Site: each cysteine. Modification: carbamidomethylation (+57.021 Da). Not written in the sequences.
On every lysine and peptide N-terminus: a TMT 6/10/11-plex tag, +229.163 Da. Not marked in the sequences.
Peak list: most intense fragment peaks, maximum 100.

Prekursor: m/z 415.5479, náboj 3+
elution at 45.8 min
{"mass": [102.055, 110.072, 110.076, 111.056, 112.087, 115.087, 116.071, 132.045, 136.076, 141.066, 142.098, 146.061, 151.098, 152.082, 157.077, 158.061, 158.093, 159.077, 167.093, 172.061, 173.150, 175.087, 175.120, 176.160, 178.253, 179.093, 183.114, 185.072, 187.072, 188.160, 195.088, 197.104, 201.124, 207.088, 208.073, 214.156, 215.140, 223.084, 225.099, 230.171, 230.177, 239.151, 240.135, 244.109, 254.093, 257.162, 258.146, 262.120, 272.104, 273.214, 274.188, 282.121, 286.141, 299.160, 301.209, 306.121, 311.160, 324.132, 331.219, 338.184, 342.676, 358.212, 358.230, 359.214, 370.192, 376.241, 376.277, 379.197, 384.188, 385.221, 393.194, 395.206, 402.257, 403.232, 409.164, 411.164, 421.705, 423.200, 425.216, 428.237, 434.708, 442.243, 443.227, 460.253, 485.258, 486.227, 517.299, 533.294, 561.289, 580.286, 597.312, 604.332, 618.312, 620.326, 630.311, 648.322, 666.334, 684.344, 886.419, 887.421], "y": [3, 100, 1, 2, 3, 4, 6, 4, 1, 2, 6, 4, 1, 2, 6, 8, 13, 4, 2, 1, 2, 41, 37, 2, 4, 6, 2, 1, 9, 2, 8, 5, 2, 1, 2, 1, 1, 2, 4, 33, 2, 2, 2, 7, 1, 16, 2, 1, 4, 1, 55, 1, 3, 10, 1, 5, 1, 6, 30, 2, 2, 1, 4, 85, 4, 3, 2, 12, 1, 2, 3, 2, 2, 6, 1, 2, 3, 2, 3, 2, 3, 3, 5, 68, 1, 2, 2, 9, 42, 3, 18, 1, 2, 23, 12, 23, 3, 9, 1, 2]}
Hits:
#1 EW(ox)SHGEVR - probable, 90%
Modified residues: oxidation on W2 | Molecular formula: C51[13C]4H82N15[15N]O17 | Precursor mass error: +5.6 ppm | Intensity explained: 78% | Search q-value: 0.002 | Species: Desulfitobacterium hafniense | Measured neutral mass: 1243.622 Da
Annotation: 175.120 y1, 274.188 y2, 403.232 y3, 460.253 y4, 597.312 y5, 299.160 y5 2+, 684.344 y6, 342.676 y6 2+, 886.419 y7, 359.214 b1, 561.289 b2, 648.322 b3, 393.194 b4 2+, 421.705 b5 2+, 486.227 b6 2+, 158.093 y1-NH3, 257.162 y2-NH3, 385.221 y3-H2O, 442.243 y4-H2O, 443.227 y4-NH3, 580.286 y5-NH3, 666.334 y6-H2O, 434.708 y7-H2O 2+, 630.311 b3-H2O, 384.188 b4-H2O 2+, 331.219 a1, 533.294 a2, 620.326 a3, 159.077 internal-GE-CO, 167.093 internal-HG-CO, 187.072 internal-GE, 195.088 internal-HG, 197.104 internal-SH-CO, 207.088 internal-SH-H2O, 225.099 internal-SH, 282.121 internal-SHG, 286.141 internal-GEV, 306.121 internal-HGE-H2O, 324.132 internal-HGE, 411.164 internal-SHGE, 423.200 internal-HGEV, 102.055 immonium E, 110.072 immonium H, 112.087 immonium R-NH3, 230.171 tag ion, 887.421 y7 13C

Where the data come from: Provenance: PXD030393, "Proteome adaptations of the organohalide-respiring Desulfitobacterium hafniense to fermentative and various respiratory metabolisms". Sample origin: Desulfitobacterium hafniense DCB-2. Recorded for this sample: strain: DCB-2; material: cells; extract: OFF-Gel peptide fraction; fraction: 05. Cleaved with trypsin. The fragmentation method was HCD, and the measurements were made on Orbitrap Fusion Lumos.